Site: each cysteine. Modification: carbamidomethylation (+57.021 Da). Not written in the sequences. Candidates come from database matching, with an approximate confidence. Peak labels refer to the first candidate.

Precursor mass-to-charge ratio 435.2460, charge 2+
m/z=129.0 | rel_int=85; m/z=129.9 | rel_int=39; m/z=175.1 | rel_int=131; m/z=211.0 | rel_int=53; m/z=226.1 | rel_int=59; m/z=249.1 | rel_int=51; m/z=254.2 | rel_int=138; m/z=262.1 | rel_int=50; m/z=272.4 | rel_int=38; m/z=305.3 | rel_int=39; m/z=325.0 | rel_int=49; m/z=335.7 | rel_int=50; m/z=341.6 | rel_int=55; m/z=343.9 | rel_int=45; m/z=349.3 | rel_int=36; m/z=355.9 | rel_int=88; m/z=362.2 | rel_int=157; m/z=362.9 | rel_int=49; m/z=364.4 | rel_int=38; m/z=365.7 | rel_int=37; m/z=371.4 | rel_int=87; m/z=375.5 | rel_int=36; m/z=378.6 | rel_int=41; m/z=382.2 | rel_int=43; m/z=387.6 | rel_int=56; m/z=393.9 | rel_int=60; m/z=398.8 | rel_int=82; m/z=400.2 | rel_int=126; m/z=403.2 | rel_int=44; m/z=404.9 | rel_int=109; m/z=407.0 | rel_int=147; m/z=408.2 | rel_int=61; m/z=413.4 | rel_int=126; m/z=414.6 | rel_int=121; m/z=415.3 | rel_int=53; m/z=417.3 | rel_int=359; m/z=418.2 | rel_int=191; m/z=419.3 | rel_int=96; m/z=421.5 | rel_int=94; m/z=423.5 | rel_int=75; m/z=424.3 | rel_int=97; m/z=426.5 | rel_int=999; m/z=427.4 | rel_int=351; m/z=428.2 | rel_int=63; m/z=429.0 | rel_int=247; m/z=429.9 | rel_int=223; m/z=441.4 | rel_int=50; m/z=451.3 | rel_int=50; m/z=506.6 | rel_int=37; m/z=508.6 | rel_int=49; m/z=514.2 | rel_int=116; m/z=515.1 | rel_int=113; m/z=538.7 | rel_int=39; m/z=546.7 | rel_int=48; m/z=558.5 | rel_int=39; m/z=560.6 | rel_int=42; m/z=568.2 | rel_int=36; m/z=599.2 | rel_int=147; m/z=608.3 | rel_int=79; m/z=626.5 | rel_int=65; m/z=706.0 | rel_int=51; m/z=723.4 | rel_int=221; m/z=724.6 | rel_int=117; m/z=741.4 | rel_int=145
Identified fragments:
y(2)+	262.1
y(6)+	741.4
y(6)++	371.4
y(7)++	407.0
b(2)+	129.0
b(3)+	226.1
b(6)+	608.3
b(7)+	723.4
y(3)-H2O+	400.2
b(7)++ or y(6)-H2O++	362.2
precursor-H2O++	426.5
b(7)+ isotope	724.6
Peptide matches:
#1 GAPP(ox)IRDK, 80%
#2 GAP(ox)PIRDK, 20%
Localization is not certain.
From protein: Lactosylceramide 1,3-N-acetyl-beta-D-glucosaminyltransferase (B3GNT5, Q9BYG0); Protein positions: 226-233; Measured neutral mass: 868.477 Da

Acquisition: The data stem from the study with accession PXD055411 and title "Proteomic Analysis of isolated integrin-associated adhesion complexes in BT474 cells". The sample analysed here came from Homo sapiens. Experimental condition: strain: BT474; material: isolated integrin-associated adhesion complexes. The instrument in this experiment was LTQ FT. Fragment tolerance: 0.5 m/z.